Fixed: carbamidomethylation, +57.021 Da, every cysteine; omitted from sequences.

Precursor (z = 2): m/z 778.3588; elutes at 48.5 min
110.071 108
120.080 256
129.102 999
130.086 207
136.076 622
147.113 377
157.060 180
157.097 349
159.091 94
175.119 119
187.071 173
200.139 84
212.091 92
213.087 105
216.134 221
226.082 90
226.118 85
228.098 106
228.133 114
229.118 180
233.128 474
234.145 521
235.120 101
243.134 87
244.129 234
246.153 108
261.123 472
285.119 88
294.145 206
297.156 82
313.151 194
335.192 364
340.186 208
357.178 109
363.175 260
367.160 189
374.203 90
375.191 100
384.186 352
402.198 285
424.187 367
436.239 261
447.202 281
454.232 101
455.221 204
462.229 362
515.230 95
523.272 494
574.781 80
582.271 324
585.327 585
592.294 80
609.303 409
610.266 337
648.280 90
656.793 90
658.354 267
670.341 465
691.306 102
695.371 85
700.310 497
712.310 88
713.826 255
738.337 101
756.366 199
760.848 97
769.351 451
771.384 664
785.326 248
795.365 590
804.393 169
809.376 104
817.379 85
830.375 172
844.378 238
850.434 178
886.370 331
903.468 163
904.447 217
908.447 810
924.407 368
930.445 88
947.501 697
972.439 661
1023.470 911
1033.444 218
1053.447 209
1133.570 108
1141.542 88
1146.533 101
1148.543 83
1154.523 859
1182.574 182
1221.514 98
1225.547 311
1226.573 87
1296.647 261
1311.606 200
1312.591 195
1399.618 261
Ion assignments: 147.113: y1 +K; 234.145: y2 +S; 335.192: y3 +T; 436.239: y4 +T; 523.272: y5 +S; 670.341: y6 +F; 771.384: y7 +T; 908.447: y8 +H; 1023.470: y9 +D; 1154.523: y10 +M; 1225.547: y11 +A; 1312.591: y12 +S; 656.793: y12++; 1399.618: y13 +S; 700.310: y13++; 157.097: b2 +GV; 244.129: b3 +S; 402.198: b5 +SA; 785.326: b8 +MDH; 886.370: b9 +T; 1033.444: b10 +F; 1221.514: b12 +ST; 130.086: y1-NH3; 648.280: y12-NH3++; 691.306: y13-H2O++; 226.118: b3-H2O; 313.151: b4-H2O; 384.186: b5-H2O; 515.230: b6-H2O; 129.102: a2; 216.134: a3; 374.203: a5; 769.351: precursor-H2O++; 110.071: H immonium; 120.080: F immonium
Plausible peptides:
1) GVSSAMDHTFSTTSK (prob. 99%)
Monoisotopic mass: 1554.6984 Da | Precursor mass error: +3.0 ppm | Share of listed intensity explained: 47% | From protein: Reticulon-1 (RTN1, Q16799) | Protein positions: 84-98 | Measured neutral mass: 1554.703 Da

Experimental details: Material from Homo sapiens was analysed. MS/MS fragmentation: HCD.